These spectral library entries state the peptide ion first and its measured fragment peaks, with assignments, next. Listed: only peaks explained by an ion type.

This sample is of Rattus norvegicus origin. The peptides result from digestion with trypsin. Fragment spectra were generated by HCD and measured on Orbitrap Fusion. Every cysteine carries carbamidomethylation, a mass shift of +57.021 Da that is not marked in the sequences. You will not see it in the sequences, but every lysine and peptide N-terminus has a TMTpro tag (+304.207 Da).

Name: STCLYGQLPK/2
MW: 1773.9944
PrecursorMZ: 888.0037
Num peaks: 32
136.076 3 Y immonium
186.087 2 internal GQ
305.214 16 tag ion
349.150 4 internal YGQ
364.251 3 a1
375.170 2 internal TCL
392.246 16 b1
451.320 16 y1
475.283 2 b2-H2O
493.294 9 b2
530.363 2 y2-H2O
548.373 100 y2
625.330 7 a3
635.314 2 b3-H2O
653.325 23 b3
661.456 16 y3
738.414 11 a4
766.409 24 b4
771.505 1 y4-H2O
789.514 2 y4
846.536 12 y5
878.997 2 p-H2O++
879.493 2 p-NH3++
901.477 7 a5
929.471 19 b5
986.493 13 b6
1009.600 5 y6
1086.556 8 a7
1114.552 36 b7
1122.686 1 y7
1199.640 4 a8
1227.636 18 b8
Estimated probability: 99%

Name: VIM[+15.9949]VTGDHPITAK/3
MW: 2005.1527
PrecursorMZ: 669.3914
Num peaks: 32
183.149 39 internal PI-CO
211.144 13 internal PI
235.119 8 internal HP
274.103 4 internal TGD
294.181 4 internal PIT-H2O
305.214 21 tag ion
312.191 9 internal PIT
376.288 30 a1
404.283 62 b1
417.274 10 y5++
451.319 52 y1
476.798 14 y6-H2O++
485.803 7 y6++
489.372 19 a2
517.367 40 b2
522.357 41 y2
571.827 5 y8++
587.316 6 b8++
600.403 22 b3-CH4SO
623.404 100 y3
646.387 8 b3-H2O
648.058 14 p-CH4SO+++
664.402 13 b3
699.471 14 b4-CH4SO
736.488 23 y4
763.469 5 b4
800.519 9 b5-CH4SO
815.528 5 y5-H2O
833.541 68 y5
970.601 4 y6
972.567 47 b7-CH4SO
1036.565 25 b7
Estimated probability: 99%

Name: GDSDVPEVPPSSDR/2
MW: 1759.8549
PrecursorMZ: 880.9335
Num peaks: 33
175.119 49 y1
227.103 7 internal PE
290.146 4 y2
305.214 17 tag ion
326.171 9 internal VPE
362.236 8 b1
377.178 4 y3
387.151 5 internal PSSD
464.210 4 y4
477.262 28 b2
484.203 15 internal PPSSD
544.236 4 y5-NH3
561.262 12 y5
564.295 6 b3
640.304 6 y6-H2O
641.288 42 y6-NH3
658.315 82 y6
661.312 3 b4-H2O
679.321 100 b4
750.395 8 a5
757.383 37 y7
778.389 58 b5
871.925 6 p-H2O++
886.425 4 y8
976.490 5 a7
983.477 52 y9
1004.484 29 b7
1064.537 4 y10-H2O
1075.557 4 a8
1082.545 88 y10
1103.552 22 b8
1197.569 6 y11
1284.604 32 y12
Estimated probability: 99%

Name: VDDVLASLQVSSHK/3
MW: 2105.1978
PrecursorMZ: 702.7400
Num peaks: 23
173.128 8 internal SL-CO
201.123 5 internal SL
242.150 5 internal LQ
294.693 20 y2++
305.214 40 tag ion
338.209 7 y3++
376.288 5 a1
381.725 8 y4++
404.283 11 b1
431.259 5 y5++
451.320 100 y1
519.310 9 b2
588.378 23 y2
634.336 39 b3
675.410 15 y3
733.405 71 b4
762.442 29 y4
846.489 23 b5
861.511 11 y5
917.525 13 b6
986.547 17 b7-H2O
989.568 5 y6
1004.557 12 b7
Estimated probability: 99%

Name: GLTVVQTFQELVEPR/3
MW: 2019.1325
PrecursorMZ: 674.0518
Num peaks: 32
120.081 28 F immonium
175.119 18 y1
221.128 10 internal TF-CO
228.134 7 internal VQ
249.123 4 internal TF
255.145 19 y2-NH3
258.108 9 internal QE
272.172 100 y2
276.134 6 internal FQ
305.214 6 tag ion
362.236 13 b1
371.193 5 internal QEL
377.182 4 internal QTF
401.214 13 y3
447.325 4 a2
475.320 22 b2
500.283 13 y4
548.373 4 a3
558.357 27 b3-H2O
576.367 64 b3
613.367 19 y5
657.425 16 b4-H2O
742.409 19 y6
774.504 34 b5
853.442 6 y7-NH3
870.467 19 y7
902.562 10 b6
985.599 5 b7-H2O
1017.536 13 y8
1118.583 12 y9
1229.623 5 y10-NH3
1246.643 5 y10
Estimated probability: 99%

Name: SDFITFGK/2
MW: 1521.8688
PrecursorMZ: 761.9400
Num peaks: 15
120.081 17 F immonium
305.215 100 tag ion
392.247 28 b1
451.320 87 y1
507.274 76 b2
508.341 48 y2
626.346 10 a3
654.342 36 b3
655.410 24 y3
739.432 18 y4-NH3
756.458 32 y4
767.426 27 b4
850.466 7 b5-H2O
851.466 7 b5-H2O isotope
868.474 24 b5
Estimated probability: 99%